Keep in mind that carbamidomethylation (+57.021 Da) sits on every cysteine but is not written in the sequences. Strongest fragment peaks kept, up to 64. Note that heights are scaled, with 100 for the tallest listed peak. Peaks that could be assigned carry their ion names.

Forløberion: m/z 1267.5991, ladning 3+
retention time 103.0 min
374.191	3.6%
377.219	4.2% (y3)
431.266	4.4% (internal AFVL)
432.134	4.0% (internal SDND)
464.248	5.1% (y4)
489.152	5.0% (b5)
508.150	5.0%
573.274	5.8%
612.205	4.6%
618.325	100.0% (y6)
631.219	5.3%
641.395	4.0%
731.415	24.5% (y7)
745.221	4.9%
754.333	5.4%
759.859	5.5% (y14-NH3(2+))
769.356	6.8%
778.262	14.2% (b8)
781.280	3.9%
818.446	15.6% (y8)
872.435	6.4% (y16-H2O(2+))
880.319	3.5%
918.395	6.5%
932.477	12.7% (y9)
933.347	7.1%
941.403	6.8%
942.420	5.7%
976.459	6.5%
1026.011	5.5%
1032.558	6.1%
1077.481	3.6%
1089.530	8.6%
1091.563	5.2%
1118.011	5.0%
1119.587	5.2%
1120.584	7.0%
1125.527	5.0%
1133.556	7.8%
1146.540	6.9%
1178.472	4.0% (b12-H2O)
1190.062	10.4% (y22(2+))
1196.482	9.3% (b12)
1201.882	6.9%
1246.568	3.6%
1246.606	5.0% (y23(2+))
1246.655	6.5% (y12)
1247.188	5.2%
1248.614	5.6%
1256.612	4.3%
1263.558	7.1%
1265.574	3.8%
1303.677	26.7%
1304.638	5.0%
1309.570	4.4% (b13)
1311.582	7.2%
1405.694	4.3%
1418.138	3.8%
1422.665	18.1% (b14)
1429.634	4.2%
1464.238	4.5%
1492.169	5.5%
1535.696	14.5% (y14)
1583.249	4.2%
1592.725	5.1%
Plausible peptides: {"GSDNDASMTAFVLIAMQEASLLCEQSVNSLPGSMVK": "90%"}
Modified residues: only the fixed ones
Theoretical neutral mass: 3799.7777 Da
Backbone bonds with an ion: 13 of 35

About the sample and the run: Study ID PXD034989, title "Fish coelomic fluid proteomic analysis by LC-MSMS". The digest was prepared with trypsin. The instrument was timsTOF Pro.